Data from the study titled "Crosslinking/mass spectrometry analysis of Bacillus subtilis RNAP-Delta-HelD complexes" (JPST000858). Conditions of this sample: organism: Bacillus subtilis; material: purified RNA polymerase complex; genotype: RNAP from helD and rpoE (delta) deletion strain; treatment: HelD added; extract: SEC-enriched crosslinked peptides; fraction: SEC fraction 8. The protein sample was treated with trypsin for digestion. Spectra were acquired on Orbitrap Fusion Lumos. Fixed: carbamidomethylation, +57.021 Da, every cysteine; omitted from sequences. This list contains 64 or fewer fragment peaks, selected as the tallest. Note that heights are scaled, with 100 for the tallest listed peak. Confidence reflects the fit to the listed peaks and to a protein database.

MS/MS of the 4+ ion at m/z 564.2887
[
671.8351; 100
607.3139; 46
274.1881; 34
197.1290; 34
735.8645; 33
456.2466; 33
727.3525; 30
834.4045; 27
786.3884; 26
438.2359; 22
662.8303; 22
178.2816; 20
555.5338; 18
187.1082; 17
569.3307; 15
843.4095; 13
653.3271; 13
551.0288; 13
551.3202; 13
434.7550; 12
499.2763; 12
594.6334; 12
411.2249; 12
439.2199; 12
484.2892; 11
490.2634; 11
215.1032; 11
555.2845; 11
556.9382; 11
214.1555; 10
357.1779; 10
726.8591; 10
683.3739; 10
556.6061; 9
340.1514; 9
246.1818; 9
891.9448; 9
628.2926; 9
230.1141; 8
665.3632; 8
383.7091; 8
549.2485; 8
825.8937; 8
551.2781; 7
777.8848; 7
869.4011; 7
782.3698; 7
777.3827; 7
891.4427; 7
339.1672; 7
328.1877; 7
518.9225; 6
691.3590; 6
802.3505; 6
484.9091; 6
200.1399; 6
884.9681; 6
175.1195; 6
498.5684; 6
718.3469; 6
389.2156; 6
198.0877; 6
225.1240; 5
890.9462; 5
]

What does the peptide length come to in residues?
Number of residues: 19.

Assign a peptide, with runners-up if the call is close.
QIDVLNTQETDEIRDTHVK [0.99]

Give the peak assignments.
671.8351 (y(11)++); 607.3139 (y(10)++); 735.8645 (y(12)++); 456.2466 (b(4)+); 727.3525 (y(12)-NH3++); 834.4045 (y(14)-H2O++); 786.3884 (y(13)++); 438.2359 (b(4)-H2O+); 662.8303 (y(11)-H2O++); 187.1082 (DV-CO internal); 569.3307 (b(5)+); 843.4095 (y(14)++); 551.3202 (b(5)-H2O+); 434.7550 (y(7)++); 499.2763 (y(8)++); 439.2199 (b(4)-NH3+); 484.2892 (y(4)+); 215.1032 (DV internal); 214.1555 (a(2)+); 357.1779 (b(3)+); 726.8591 (y(12)-H2O++); 683.3739 (b(6)+); 340.1514 (b(3)-NH3+); 246.1818 (y(2)+); 891.9448 (y(15)-NH3++ M+1); 230.1141 (TQ internal); 665.3632 (b(6)-H2O+); 777.8848 (y(13)-H2O++ M+1); 777.3827 (y(13)-H2O++); 891.4427 (y(15)-NH3++); 339.1672 (b(3)-H2O+); 328.1877 (IDV internal); 225.1240 (b(2)-NH3+); 890.9462 (y(15)-H2O++)

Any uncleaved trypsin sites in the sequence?
After R14; 1 in total.

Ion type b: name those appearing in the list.
b3, b4, b5 and b6.

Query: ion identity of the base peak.
The peak at m/z 671.8351 is the ion y(11)++, which here means the last 11 residues (ETDEIRDTHVK), charge 2+.